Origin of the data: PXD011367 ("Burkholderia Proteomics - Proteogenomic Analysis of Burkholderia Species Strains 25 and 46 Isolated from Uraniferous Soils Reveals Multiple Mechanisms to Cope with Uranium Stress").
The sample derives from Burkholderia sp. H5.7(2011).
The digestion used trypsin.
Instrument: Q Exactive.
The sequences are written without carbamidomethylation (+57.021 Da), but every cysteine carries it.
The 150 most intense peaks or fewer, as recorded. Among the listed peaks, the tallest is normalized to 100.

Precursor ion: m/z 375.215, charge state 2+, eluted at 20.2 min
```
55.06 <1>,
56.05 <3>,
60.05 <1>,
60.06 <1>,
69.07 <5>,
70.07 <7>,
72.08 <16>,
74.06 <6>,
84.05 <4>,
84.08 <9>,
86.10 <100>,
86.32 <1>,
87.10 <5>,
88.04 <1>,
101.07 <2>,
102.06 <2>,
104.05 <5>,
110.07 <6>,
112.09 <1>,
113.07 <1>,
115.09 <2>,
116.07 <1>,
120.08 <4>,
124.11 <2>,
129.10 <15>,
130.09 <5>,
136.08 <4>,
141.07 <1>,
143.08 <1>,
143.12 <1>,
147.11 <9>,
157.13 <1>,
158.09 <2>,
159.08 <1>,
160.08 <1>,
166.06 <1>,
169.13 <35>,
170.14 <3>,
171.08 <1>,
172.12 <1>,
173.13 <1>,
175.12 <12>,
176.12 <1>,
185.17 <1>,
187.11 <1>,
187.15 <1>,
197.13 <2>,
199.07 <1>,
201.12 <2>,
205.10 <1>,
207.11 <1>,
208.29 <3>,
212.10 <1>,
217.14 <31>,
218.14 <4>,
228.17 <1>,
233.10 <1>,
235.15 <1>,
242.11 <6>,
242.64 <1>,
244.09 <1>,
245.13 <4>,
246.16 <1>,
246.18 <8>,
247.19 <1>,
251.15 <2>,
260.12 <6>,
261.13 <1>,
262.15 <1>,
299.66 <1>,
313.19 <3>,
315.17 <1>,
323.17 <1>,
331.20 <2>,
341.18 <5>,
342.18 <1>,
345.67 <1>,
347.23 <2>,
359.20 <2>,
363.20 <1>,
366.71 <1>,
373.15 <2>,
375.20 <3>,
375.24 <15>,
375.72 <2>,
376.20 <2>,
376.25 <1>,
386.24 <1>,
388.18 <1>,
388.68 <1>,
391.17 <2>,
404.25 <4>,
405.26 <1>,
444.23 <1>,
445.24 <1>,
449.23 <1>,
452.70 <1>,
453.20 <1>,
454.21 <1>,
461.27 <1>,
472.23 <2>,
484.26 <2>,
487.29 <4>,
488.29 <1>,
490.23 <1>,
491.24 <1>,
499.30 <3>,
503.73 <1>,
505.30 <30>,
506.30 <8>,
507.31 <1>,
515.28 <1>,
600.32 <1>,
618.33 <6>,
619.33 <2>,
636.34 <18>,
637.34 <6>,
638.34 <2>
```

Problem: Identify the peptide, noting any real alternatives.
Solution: IMTGTVK
Confidence: 99%
Alternative assignments: n/a

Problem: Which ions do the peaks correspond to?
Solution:
- 147.11: y1
- 246.18: y2
- 347.23: y3
- 404.25: y4
- 505.30: y5
- 636.34: y6
- 245.13: b2
- 129.10: y1-H2O
- 130.09: y1-NH3
- 228.17: y2-H2O
- 386.24: y4-H2O
- 487.29: y5-H2O
- 618.33: y6-H2O
- 217.14: a2
- 141.07: internal-TG-H2O
- 159.08: internal-TG
- 173.13: internal-TV-CO
- 201.12: internal-TV
- 205.10: internal-MT-CO
- 233.10: internal-MT
- 242.11: internal-TGT-H2O
- 260.12: internal-TGT
- 391.17: internal-MTGT
- 72.08: immonium V
- 74.06: immonium T
- 84.08: immonium K-NH3
- 86.10: immonium L/I
- 104.05: immonium M
- 87.10: immonium L/I M+1
- 218.14: a2 M+1
- 247.19: y2 M+1
- 261.13: internal-TGT M+1
- 405.26: y4 M+1
- 506.30: y5 M+1
- 507.31: y5 M+2
- 619.33: y6-H2O M+1
- 637.34: y6 M+1
- 638.34: y6 M+2

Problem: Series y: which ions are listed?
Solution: y1, y2, y3, y4, y5 and y6.

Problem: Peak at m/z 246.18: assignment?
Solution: The peak at m/z 246.18 comes from y2, that is, the last 2 residues (VK), charge 1+.

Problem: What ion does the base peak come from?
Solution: m/z 86.10 is assigned as immonium L/I, that is, the immonium ion of leucine or isoleucine.